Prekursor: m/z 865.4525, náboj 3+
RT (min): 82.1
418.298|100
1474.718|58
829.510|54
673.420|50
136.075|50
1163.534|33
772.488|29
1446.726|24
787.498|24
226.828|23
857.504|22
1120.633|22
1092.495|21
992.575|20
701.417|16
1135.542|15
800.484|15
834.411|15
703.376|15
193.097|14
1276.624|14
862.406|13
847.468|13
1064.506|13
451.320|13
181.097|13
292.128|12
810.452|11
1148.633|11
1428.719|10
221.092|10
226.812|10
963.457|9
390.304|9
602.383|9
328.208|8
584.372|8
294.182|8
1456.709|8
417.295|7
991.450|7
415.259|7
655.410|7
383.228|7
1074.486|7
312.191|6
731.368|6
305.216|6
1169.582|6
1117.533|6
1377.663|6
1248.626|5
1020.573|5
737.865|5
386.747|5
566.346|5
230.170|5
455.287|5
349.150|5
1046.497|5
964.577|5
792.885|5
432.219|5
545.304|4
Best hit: (tmtpro)-IPSAVGYQPT(fo)LATEMGTLQER
Probability: 0.65
Competing matches: (tmtpro)-IPSAVGYQPTLAT(fo)EMGTLQER (0.10); (tmtpro)-IPSAVGYQPTLATEMGT(fo)LQER (0.10)
Neutral mass: 2593.336 Da
Explained peaks for the first candidate: Y immonium 136.075, internal GY-CO 193.097, internal GY 221.092, internal YQ 292.128, intact tag 305.216, internal GYQ 349.150, a_1 390.304, b_1 418.298, y_3 432.219, y_4 545.304, b_3-H2O 584.372, b_3 602.383, b_4-H2O 655.410, b_4 673.420, y_6 703.376, y_13²⁺ 737.865, b_5 772.488, y_14-H2O²⁺ 792.885, b_6 829.510, y_7 834.411, y_8 963.457, a_7 964.577, b_7 992.575, y_9-H2O 1046.497, y_9 1064.506, y_10-H2O 1117.533, b_8 1120.633, y_10 1135.542, y_11 1248.626, y_12 1377.663, y_13-H2O 1456.709, y_13 1474.718

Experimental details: Cleaved with trypsin. Recorded on Orbitrap Fusion Lumos.